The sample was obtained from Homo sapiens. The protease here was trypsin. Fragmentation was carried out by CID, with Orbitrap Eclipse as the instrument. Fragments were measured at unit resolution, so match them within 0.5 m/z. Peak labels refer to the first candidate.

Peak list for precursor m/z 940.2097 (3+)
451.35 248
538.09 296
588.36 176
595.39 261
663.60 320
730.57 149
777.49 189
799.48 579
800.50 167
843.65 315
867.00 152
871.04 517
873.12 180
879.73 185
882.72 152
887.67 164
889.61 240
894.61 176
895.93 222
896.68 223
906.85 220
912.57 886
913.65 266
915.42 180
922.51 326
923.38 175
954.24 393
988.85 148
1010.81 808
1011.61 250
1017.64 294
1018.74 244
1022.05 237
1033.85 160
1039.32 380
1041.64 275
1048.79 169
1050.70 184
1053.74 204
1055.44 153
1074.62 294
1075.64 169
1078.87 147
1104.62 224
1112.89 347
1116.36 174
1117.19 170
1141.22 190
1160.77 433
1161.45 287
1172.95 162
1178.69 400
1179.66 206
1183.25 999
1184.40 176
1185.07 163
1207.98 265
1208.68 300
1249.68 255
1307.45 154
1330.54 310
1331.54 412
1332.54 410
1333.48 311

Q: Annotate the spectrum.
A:
y1 451.35
y3 595.39
y5 799.48
y6 912.57
y7 1041.64
y8 1178.69
y9 1249.68
y14 2+ 873.12
y17 2+ 988.85
y20 2+ 1116.36
y21 2+ 1172.95
b3 588.36
b5 730.57
b6 843.65
b8 1017.64
b9 1074.62
b16 2+ 889.61
b17 2+ 954.24
b18 2+ 1010.81
b19 2+ 1039.32
b20 2+ 1112.89
b21 2+ 1141.22
y6-H2O 894.61
b12-H2O 2+ 663.60
y5 13C 800.50
y6 13C 913.65
b9 13C 1075.64
y8 13C 1179.66

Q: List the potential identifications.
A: (tmtpro)-GLIAAICAGPTALLAHEIGFGSK(tmtpro) (99%)